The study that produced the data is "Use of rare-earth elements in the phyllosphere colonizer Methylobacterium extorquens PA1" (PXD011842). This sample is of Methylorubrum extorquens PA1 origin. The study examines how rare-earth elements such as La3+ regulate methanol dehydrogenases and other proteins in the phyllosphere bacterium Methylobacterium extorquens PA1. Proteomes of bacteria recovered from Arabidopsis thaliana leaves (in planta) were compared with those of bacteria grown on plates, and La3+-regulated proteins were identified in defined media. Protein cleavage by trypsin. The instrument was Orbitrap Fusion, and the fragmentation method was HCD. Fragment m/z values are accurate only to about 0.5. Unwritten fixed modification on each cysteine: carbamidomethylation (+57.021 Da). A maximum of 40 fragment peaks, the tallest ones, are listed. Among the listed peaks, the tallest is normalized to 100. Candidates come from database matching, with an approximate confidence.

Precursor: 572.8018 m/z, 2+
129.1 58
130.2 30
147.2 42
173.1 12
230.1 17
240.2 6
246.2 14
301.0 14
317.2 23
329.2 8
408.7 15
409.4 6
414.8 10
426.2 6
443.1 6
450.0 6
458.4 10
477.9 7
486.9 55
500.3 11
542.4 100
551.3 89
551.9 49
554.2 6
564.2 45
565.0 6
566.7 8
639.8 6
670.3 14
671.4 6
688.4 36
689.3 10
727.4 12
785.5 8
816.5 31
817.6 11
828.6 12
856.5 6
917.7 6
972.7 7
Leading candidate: (carb)-EGVKNAADAVK
Assignment confidence: 90%
Chemical formula: C47H81N15O18 | Intensity explained: 51% | Protein's organism: Methylorubrum extorquens | Precursor neutral mass: 1143.589 Da | Residues the ladder does not order: N5-D8
Assigned peaks: y1-H2O+ at 129.1, y1+ at 147.2, b1+ at 173.1, b2+ at 230.1, y2+ at 246.2, y3+ at 317.2, b3+ at 329.2, y8++ at 408.7, b8++ at 414.8, y9++ at 458.4, y10-H2O++ at 477.9, y10++ at 486.9, b5-NH3+ at 554.2, precursor-H2O++ at 564.2, y7+ at 688.4, y7+ isotope at 689.3, y8+ at 816.5, y8+ isotope at 817.6, y10+ at 972.7